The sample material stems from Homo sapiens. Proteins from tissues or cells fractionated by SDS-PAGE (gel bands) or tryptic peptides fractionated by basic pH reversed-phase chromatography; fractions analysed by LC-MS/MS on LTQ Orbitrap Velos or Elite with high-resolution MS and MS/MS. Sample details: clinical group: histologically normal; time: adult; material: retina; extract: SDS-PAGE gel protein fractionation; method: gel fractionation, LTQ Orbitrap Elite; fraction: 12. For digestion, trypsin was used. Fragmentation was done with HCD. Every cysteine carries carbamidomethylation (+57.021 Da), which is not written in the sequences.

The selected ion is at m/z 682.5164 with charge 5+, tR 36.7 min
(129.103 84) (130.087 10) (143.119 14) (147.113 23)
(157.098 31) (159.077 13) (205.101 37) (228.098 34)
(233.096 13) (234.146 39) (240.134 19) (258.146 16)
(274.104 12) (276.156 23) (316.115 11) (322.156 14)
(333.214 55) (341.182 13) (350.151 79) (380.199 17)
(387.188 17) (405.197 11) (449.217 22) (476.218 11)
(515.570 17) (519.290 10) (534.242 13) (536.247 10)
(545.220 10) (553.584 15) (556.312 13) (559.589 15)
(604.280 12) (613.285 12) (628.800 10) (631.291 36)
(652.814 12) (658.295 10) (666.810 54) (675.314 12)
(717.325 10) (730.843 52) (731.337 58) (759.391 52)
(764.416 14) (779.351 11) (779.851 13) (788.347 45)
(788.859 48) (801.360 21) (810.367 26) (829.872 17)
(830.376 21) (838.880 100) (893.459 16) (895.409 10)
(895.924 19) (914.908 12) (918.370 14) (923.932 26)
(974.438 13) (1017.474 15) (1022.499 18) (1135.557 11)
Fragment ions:
147.113 → y1 +K
276.156 → y2 +E
405.197 → y3 +E
534.242 → y4 +E
759.391 → y6 +PK
380.199 → y6^2
1017.474 → y8 +EE
730.843 → y12^2
838.880 → y14^2 +TD
559.589 → y14^3
923.932 → y16^2 +GL
233.096 → b2 +TM
476.218 → b4 +KD
604.280 → b5 +Q
675.314 → b6 +A
631.291 → b11^2
666.810 → b12^2 +A
731.337 → b13^2 +E
810.367 → b15^2 +TG
129.103 → y1-18
130.087 → y1-17
258.146 → y2-18
387.188 → y3-18
628.800 → y10-18^2
779.351 → y13-18^2
829.872 → y14-18^2
801.360 → b15-18^2
205.101 → a2
159.077 → internal-TG
274.104 → internal-TDG
316.115 → internal-DAE
613.285 → internal-PKEEE
779.851 → y13-18^2 iso1
830.376 → y14-18^2 iso1
Peptide: TMKDQALKDDDAETGLTDGEEKEEPKEEEK
Match probability: 0.99
Not ruled out: none close
Modifications: none; Elemental formula: C139H226N36O61S; Calculated monoisotopic mass: 3407.5410 Da; Organism: Homo sapiens; Neutral mass: 3407.546 Da; Order not shown by the fragments: T1-M2, K3-D4, L7-D11, T17-D18, G19-K22, P25-K26